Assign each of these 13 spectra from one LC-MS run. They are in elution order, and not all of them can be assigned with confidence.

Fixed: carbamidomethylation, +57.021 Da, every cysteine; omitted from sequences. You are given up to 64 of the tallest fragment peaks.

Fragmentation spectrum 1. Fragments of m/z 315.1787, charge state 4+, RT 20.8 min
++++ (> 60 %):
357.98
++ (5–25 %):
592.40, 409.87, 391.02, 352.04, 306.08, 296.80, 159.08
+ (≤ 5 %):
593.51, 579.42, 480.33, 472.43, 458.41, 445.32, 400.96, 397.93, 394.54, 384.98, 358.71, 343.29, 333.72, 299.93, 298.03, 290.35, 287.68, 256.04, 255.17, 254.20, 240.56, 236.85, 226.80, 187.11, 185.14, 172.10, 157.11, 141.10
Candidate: SVRPPEPYKGK
P(correct): 0.99
Chemical formula: C57H92N16O16; Mass error: -1.6 ppm; Intensity explained: 77%; Cleavages seen: 5 of 10; Protein's organism: Staphylococcus aureus; Neutral mass: 1256.686 Da; Stretches of unproven order: P5-E6, P7-K11
Peak assignments: 592.40: y5, 296.80: y5 2+, 409.87: y7 2+, 458.41: y8 2+, 306.08: y8 3+, 357.98: y9 3+, 391.02: y10 3+, 343.29: b3, 159.08: a2, 593.51: y5 isotope

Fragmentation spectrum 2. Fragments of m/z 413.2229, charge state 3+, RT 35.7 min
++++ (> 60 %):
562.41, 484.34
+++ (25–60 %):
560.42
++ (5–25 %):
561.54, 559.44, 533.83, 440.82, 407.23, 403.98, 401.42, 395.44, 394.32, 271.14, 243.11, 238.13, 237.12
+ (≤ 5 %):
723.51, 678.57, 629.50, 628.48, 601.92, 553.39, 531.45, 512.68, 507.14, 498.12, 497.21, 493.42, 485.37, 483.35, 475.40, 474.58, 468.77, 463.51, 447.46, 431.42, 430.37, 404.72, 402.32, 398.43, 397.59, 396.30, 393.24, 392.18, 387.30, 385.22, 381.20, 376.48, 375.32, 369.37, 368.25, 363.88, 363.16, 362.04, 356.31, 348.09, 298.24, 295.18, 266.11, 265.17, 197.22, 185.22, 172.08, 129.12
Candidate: GGGVSETFTVRK
P(correct): 0.99
Chemical formula: C53H88N16O18; Mass error: +0.5 ppm; Intensity explained: 49%; Cleavages seen: 5 of 11; Protein's organism: Staphylococcus aureus; Neutral mass: 1236.647 Da; Stretches of unproven order: E6-K12
Peak assignments: 440.82: y7 2+, 484.34: y8 2+, 533.83: y9 2+, 562.41: y10 2+, 394.32: y11 3+, 271.14: b4

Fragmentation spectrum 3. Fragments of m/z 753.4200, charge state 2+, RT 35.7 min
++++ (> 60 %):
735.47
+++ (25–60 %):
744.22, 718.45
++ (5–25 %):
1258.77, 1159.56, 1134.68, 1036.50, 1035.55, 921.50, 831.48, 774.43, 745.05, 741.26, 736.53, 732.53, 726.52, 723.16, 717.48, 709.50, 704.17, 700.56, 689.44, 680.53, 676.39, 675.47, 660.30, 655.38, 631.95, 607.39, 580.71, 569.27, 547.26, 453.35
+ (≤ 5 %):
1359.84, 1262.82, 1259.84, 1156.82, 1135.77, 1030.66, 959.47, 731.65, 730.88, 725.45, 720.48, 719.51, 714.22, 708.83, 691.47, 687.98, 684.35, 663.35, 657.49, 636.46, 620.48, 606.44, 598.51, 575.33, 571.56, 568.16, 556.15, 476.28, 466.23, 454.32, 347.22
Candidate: KDKVNFVQAEVTK
P(correct): 0.99
Chemical formula: C67H112N18O21; Mass error: +0.3 ppm; Intensity explained: 38%; Cleavages seen: 11 of 12; Protein's organism: Staphylococcus aureus; Neutral mass: 1504.825 Da; Stretches of unproven order: T12-K13
Peak assignments: 347.22: y3, 476.28: y4, 547.26: y5, 675.47: y6, 774.43: y7, 921.50: y8, 1035.55: y9, 1134.68: y10, 1262.82: y11, 631.95: y11 2+, 689.44: y12 2+, 732.53: b6, 831.48: b7, 959.47: b8, 1030.66: b9, 1159.56: b10, 1258.77: b11, 453.35: b4-H2O, 744.22: prec-H2O 2+, 1036.50: y9 isotope, 1135.77: y10 isotope, 1259.84: b11 isotope

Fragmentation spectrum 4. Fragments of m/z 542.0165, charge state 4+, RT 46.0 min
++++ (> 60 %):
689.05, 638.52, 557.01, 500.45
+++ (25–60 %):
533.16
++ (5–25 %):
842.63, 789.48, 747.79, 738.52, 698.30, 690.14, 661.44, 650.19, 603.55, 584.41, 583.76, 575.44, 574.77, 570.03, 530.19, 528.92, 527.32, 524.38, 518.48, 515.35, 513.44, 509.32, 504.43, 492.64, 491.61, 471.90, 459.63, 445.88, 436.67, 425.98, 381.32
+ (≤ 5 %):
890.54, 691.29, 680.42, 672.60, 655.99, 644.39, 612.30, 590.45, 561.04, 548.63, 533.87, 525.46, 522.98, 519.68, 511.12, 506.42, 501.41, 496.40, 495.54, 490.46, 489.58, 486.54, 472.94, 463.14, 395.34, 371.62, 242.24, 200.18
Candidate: AKDGASCVTYIGPNGAGHYVK
P(correct): 0.99
Chemical formula: C94H145N27O30S; Mass error: -0.1 ppm; Intensity explained: 59%; Cleavages seen: 8 of 20; Protein's organism: Staphylococcus aureus; Neutral mass: 2164.037 Da; Stretches of unproven order: A1-K2, D3-S6, P13-K21
Peak assignments: 471.90: y9 2+, 500.45: y10 2+, 557.01: y11 2+, 638.52: y12 2+, 689.05: y13 2+, 459.63: y13 3+, 738.52: y14 2+, 200.18: b2, 530.19: b6, 789.48: b8, 890.54: b9, 445.88: b9 2+, 527.32: b10 2+, 583.76: b11 2+, 518.48: b10-H2O 2+

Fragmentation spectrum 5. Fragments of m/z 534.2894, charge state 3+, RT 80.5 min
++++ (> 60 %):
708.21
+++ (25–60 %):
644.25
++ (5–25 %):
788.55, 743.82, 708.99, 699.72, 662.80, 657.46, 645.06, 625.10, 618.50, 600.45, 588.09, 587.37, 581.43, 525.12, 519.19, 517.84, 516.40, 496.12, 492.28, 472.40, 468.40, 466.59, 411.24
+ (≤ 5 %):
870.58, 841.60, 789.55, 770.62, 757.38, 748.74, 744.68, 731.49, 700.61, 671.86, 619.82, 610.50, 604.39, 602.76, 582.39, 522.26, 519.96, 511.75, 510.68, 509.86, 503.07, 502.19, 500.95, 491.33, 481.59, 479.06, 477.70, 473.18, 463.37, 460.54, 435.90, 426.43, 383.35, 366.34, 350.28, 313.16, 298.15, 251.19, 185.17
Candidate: DLKEGDVLLVENTR
P(correct): 0.90
Chemical formula: C68H117N19O25; Mass error: -0.3 ppm; Intensity explained: 16%; Cleavages seen: 5 of 13; Protein's organism: Staphylococcus aureus; Neutral mass: 1599.846 Da; Stretches of unproven order: L2-D6, L9-V10, E11-R14
Peak assignments: 519.19: y4, 731.49: y6, 472.40: y8 2+, 743.82: y13 2+, 757.38: b7, 870.58: b8, 600.45: y5-H2O, 525.12: b5-H2O

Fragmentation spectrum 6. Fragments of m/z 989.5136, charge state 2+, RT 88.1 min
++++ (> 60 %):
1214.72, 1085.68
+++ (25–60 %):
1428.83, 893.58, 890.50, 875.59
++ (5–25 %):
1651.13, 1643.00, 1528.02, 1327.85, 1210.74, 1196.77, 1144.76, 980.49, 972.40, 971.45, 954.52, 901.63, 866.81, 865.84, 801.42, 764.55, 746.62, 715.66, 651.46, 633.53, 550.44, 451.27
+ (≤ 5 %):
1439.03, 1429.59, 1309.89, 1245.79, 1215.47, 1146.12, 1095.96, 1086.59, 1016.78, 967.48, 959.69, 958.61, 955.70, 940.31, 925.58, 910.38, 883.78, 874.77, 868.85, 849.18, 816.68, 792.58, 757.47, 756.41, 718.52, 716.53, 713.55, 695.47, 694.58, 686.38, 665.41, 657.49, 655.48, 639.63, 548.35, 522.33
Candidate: VVHDVTIEPSPIWMQAR
P(correct): 0.99
Chemical formula: C89H140N24O25S; Mass error: -0.8 ppm; Intensity explained: 66%; Cleavages seen: 8 of 16; Neutral mass: 1977.013 Da; Stretches of unproven order: P9-S10, P11-R17
Peak assignments: 901.63: y7, 1085.68: y9, 1214.72: y10, 1327.85: y11, 1428.83: y12, 1528.02: y13, 1643.00: y14, 890.50: y15 2+, 451.27: b4, 550.44: b5, 651.46: b6, 764.55: b7, 893.58: b8, 1196.77: y10-H2O, 633.53: b6-H2O, 746.62: b7-H2O, 875.59: b8-H2O, 522.33: a5, 1086.59: y9 isotope

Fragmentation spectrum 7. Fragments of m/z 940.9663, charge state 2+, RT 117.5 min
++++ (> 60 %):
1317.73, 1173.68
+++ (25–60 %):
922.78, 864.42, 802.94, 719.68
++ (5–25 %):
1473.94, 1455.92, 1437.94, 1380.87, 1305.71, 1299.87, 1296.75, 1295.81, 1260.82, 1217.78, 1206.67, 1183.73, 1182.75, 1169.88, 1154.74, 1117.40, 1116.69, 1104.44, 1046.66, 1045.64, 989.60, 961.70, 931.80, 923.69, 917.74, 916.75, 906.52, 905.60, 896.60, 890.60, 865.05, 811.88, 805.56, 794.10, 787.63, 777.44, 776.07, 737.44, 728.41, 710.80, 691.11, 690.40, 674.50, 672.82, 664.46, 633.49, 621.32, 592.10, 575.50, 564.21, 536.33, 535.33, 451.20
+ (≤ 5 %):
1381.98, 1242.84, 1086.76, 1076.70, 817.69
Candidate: YLMGVGSPDALIECSIR
P(correct): 0.99
Chemical formula: C81H133N21O26S2; Mass error: +0.4 ppm; Intensity explained: 47%; Cleavages seen: 11 of 16; Protein's organism: Staphylococcus aureus; Neutral mass: 1879.918 Da; Stretches of unproven order: Y1-L2, G4-V5, C14-R17
Peak assignments: 535.33: y4, 664.46: y5, 777.44: y6, 890.60: y7, 961.70: y8, 1173.68: y10, 1260.82: y11, 1317.73: y12, 1473.94: y14, 737.44: y14 2+, 802.94: y15 2+, 564.21: b5, 621.32: b6, 805.56: b8, 1217.78: b12, 1455.92: y14-H2O, 728.41: y14-H2O 2+, 794.10: y15-H2O 2+, 690.40: b7-H2O, 536.33: a5

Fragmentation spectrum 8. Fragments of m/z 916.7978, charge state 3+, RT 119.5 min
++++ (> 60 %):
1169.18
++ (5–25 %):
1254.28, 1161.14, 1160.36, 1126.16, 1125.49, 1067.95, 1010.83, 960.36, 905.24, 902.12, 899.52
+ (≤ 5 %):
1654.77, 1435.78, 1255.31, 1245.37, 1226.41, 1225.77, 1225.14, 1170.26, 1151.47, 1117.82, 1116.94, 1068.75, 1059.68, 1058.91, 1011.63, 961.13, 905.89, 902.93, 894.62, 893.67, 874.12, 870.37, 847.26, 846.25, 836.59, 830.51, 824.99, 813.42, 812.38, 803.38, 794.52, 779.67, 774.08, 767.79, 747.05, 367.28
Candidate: ELGISDNTVQSLESMGFKEPTPIQK
P(correct): 0.90
Chemical formula: C119H194N30O42S; Mass error: +1.0 ppm; Intensity explained: 21%; Cleavages seen: 7 of 24; Protein's organism: Staphylococcus aureus; Neutral mass: 2747.372 Da; Stretches of unproven order: L2-I4, V9-F17, K18-K25
Peak assignments: 1010.83: y18 2+, 1067.95: y19 2+, 1125.49: y20 2+, 779.67: y21 3+, 874.12: y24 3+, 830.51: b8, 905.24: b17 2+, 1160.36: y21-NH3 2+

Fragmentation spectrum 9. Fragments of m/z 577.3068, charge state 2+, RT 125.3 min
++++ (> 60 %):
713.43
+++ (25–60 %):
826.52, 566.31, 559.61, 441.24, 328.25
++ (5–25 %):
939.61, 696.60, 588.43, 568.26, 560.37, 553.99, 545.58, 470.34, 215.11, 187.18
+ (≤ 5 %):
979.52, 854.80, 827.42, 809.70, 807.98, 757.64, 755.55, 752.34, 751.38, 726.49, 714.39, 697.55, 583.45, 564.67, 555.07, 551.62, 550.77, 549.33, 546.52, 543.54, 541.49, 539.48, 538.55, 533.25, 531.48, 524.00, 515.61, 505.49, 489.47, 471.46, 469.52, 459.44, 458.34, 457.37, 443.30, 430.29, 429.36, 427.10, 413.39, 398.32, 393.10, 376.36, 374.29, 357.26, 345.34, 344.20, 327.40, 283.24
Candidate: DVLLFPYMR
P(correct): 0.99
Chemical formula: C55H84N12O13S; Mass error: -1.0 ppm; Intensity explained: 64%; Cleavages seen: 5 of 8; Neutral mass: 1152.599 Da; Stretches of unproven order: D1-V2, P6-M8
Peak assignments: 566.31: y4, 713.43: y5, 826.52: y6, 939.61: y7, 470.34: y7 2+, 215.11: b2, 328.25: b3, 441.24: b4, 588.43: b5, 979.52: b8, 549.33: y4-NH3, 187.18: a2, 413.39: a4, 568.26: prec-H2O 2+, 714.39: y5 isotope, 827.42: y6 isotope

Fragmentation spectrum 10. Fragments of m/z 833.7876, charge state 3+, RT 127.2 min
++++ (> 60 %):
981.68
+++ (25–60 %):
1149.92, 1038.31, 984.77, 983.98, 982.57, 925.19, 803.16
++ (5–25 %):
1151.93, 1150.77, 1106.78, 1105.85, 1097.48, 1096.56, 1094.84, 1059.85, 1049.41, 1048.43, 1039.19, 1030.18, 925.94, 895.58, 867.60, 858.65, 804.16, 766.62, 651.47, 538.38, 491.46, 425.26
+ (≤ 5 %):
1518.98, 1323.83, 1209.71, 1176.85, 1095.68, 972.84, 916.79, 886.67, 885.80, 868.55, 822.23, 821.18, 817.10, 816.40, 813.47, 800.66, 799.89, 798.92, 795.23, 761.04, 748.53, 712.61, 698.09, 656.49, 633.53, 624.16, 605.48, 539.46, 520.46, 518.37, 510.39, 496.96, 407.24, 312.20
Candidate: TPILILDEPLANLDPATGHETLR
P(correct): 0.99
Chemical formula: C111H183N29O36; Mass error: +1.2 ppm; Intensity explained: 58%; Cleavages seen: 14 of 22; Protein's organism: Staphylococcus aureus; Neutral mass: 2498.341 Da; Stretches of unproven order: T1-I3, P9-L10, P15-A16, T17-H19, E20-T21, L22-R23
Peak assignments: 518.37: y4, 813.47: y7, 491.46: y9 2+, 1096.56: y10, 1209.71: y11, 605.48: y11 2+, 1323.83: y12, 698.09: y13 2+, 803.16: y15 2+, 925.19: y17 2+, 1038.31: y19 2+, 1094.84: y20 2+, 312.20: b3, 425.26: b4, 538.38: b5, 651.47: b6, 766.62: b7, 895.58: b8, 1176.85: b11, 1518.98: b14, 1106.78: b21 2+, 858.65: y16-H2O 2+, 520.46: b5-H2O, 633.53: b6-H2O, 748.53: b7-H2O, 510.39: a5, 867.60: y16 2+ or a8, 981.68: y18 2+ or y9, 539.46: b5 isotope, 1097.48: y10 isotope

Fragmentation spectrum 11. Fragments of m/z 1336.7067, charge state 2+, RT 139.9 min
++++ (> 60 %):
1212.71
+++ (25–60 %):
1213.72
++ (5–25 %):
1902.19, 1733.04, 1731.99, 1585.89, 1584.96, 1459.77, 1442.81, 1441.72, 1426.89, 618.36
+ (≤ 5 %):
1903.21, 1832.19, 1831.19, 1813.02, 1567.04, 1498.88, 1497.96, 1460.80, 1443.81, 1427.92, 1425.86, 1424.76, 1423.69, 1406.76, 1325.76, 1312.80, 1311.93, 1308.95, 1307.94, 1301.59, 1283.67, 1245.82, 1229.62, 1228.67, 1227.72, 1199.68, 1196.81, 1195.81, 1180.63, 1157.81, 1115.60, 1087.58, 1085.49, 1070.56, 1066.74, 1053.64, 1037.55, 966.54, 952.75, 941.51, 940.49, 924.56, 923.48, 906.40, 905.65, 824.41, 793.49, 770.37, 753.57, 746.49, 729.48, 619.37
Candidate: LEDNANIAVFSATIPQQLQPFLNK with an M+1 precursor
P(correct): 0.90
Chemical formula: C121H191N31O37; Intensity explained: 83%; Cleavages seen: 10 of 23; Neutral mass: 2671.399 Da (M+1 peak); Stretches of unproven order: L1-I7, P15-L18, P20-K24
Peak assignments: 618.36: y5, 746.49: y6, 1212.71: y10, 1325.76: y11, 1426.89: y12, 1497.96: y13, 1584.96: y14, 1731.99: y15, 1831.19: y16, 1902.19: y17, 770.37: b7, 940.49: b9, 1087.58: b10, 1459.77: b14, 1195.81: y10-NH3, 923.48: b9-NH3, 1070.56: b10-NH3, 1227.72: b12-H2O, 1441.72: b14-H2O, 619.37: y5 isotope, 924.56: b9-NH3 isotope, 941.51: b9 isotope, 1196.81: y10-NH3 isotope, 1213.72: y10 isotope, 1427.92: y12 isotope, 1460.80: b14 isotope, 1498.88: y13 isotope, 1585.89: y14 isotope, 1733.04: y15 isotope, 1832.19: y16 isotope, 1903.21: y17 isotope

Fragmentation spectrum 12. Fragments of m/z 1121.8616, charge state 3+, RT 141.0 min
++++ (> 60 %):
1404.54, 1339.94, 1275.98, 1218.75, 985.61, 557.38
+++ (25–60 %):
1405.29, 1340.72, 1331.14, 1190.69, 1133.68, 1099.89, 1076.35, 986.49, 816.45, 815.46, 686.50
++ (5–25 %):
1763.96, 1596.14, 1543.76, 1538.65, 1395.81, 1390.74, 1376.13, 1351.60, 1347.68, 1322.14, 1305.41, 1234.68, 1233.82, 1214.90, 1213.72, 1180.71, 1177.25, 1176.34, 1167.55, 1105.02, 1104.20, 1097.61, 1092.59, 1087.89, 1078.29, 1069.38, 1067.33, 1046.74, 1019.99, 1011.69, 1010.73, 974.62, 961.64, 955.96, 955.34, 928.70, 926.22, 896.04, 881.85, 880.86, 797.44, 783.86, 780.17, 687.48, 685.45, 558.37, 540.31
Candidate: IEEEIATLDDEDKEMFLEDLGIEEPGLDR
P(correct): 0.90
Chemical formula: C144H227N33O57S; Mass error: +0.9 ppm; Intensity explained: 51%; Cleavages seen: 10 of 28; Protein's organism: Staphylococcus aureus; Neutral mass: 3362.563 Da; Stretches of unproven order: I1-I5, T7-M15, F16-E18, P25-R29
Peak assignments: 557.38: y5, 686.50: y6, 815.46: y7, 928.70: y8, 985.61: y9, 1213.72: y11, 1376.13: y24 2+, 685.45: b6, 881.85: b15 2+, 1076.35: b18 2+, 1133.68: b19 2+, 1218.75: b21 2+, 1339.94: b23 2+, 1404.54: b24 2+, 540.31: y5-NH3, 797.44: y7-H2O, 955.34: b16 2+ or y25 3+, 558.37: y5 isotope, 687.48: y6 isotope, 816.45: y7 isotope, 986.49: y9 isotope

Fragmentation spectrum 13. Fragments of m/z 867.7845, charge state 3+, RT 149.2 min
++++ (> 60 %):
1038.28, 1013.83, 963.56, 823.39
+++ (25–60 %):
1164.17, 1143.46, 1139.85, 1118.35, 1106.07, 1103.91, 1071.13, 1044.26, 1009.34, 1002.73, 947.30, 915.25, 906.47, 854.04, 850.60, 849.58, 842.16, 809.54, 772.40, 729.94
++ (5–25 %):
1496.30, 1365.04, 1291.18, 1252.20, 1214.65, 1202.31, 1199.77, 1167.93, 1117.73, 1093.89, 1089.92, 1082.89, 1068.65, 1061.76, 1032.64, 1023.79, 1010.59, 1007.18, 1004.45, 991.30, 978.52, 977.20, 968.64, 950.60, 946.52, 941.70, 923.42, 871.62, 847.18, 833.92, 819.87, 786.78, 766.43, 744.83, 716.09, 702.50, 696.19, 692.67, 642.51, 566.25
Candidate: no reliable match
Neutral mass: 2600.332 Da

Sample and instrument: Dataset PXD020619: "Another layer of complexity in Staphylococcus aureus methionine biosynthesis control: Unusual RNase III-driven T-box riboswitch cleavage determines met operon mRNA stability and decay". Species: Staphylococcus aureus subsp. aureus str. Newman. The study examines how a T-box riboswitch and RNase III/RNase J-mediated RNA decay control the methionine biosynthesis operon metICFE-mdh in Staphylococcus aureus. For proteomics, bacteria grown in chemically defined medium without methionine were given methionine and sampled over time, both for label-free protein quantification and for protein half-life determination by a SILAC-style heavy/light arginine and lysine medium switch. Protease: trypsin. Fragmentation: CID. Expect fragment mass errors of up to 0.5 m/z.